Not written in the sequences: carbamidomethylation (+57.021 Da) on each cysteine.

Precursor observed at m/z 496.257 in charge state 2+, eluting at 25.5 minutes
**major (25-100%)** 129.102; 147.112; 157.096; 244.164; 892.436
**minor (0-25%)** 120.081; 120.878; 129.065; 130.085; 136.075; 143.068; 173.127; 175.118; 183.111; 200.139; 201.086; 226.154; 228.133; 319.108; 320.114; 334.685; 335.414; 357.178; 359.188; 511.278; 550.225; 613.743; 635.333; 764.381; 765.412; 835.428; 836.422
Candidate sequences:
* VGAEYLDPK [0.99]
Modifications: none | Chemical formula: C45H70N10O15 | Explained intensity: 76% | Cleavages seen: 7 of 8 | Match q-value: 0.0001 | Taxon: Caenorhabditis elegans | Order taken from the database: Y5-L6
What each peak is:
internal GA	129.065
a2+	129.102
y1-NH3+	130.085
immonium Y	136.075
y1+	147.112
b2+	157.096
a3+	200.139
internal AE	201.086
y2-H2O+	226.154
b3+	228.133
y2+	244.164
b4+	357.178
y3+	359.188
y5+	635.333
y6+	764.381
y7+	835.428
y8+	892.436

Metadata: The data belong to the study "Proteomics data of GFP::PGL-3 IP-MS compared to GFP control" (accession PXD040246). The sample was sourced from Caenorhabditis elegans. Experimental condition: material: embryos; treatment: heat stress (26 °C); extract: GFP-Trap immunoprecipitation. The protease used was trypsin. The measurements used Orbitrap Exploris 480 as the mass spectrometer and HCD for fragmentation.